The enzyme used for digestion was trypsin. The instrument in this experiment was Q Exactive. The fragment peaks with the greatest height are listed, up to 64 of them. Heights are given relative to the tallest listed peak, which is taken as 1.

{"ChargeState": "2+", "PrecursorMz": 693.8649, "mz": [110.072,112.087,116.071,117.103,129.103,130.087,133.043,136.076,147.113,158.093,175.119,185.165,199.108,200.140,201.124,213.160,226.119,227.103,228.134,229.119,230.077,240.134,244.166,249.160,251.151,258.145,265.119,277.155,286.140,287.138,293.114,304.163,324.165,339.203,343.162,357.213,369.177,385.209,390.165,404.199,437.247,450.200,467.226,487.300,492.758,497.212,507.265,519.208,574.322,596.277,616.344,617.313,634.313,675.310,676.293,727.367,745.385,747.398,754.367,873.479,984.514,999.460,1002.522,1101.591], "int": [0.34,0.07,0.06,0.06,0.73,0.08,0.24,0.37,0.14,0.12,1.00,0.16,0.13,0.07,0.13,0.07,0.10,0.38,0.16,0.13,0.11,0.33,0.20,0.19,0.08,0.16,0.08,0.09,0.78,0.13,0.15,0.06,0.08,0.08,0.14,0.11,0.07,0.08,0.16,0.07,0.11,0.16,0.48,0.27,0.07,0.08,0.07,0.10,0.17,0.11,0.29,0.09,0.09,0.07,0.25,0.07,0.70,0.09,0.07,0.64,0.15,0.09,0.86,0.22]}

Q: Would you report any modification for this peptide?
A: No, there is none to report.

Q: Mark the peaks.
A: 175.12 = y1 +R, 487.30 = y4 +AQI, 616.34 = y5 +E, 745.39 = y6 +E, 873.48 = y7 +K, 437.25 = y7 2+, 1002.52 = y8 +E, 1101.59 = y9 +V, 286.14 = b3 +GDL, 385.21 = b4 +V, 158.09 = y1-NH3, 727.37 = y6-H2O, 984.51 = y8-H2O, 492.76 = y8-H2O 2+, 754.37 = b7-NH3, 258.15 = a3, 357.21 = a4, 185.17 = internal-LV-CO, 201.12 = internal-DL-CO, 213.16 = internal-LV, 229.12 = internal-DL, 112.09 = imm R-NH3

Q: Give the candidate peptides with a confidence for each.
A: GDLVEKEEAQIR - 99%

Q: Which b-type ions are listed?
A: b3 and b4.

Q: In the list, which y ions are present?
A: y1, y4, y5, y6, y7, y8 and y9.

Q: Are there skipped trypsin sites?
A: Cleavage did not occur after K6; the total is 1.